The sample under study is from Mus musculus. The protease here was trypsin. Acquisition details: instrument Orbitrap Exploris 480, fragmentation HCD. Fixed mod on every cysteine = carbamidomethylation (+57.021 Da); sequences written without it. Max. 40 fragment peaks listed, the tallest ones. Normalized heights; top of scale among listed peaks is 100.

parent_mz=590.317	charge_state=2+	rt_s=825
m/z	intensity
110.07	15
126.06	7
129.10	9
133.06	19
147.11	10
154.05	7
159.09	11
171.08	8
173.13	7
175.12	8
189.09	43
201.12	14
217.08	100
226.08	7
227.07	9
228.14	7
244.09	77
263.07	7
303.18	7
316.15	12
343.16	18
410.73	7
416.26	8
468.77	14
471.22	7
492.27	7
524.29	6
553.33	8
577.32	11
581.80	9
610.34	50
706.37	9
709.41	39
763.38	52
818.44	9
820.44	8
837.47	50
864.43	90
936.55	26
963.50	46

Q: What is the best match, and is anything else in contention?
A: DQVQVGHLQR
Assignment confidence: 0.99
Other contenders: -

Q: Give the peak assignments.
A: imm. H 110.07, y1 175.12, b2-18 226.08, b2-17 227.07, QV internal 228.14, b2 244.09, y2 303.18, b3 343.16, y7-17(2+) 410.73, y3 416.26, y8(2+) 468.77, b4 471.22, y9-17(2+) 524.29, prec-17(2+) 581.80, y5 610.34, y6 709.41, y7-17 820.44, y7 837.47, y8 936.55
Looks chimeric with: SEVTGETSLEK, 2+, precursor 590.29. Ions: y1 147.11, b2 217.08, b3 316.15, y5 577.32, y6 706.37, y7 763.38, y8 864.43, y9 963.50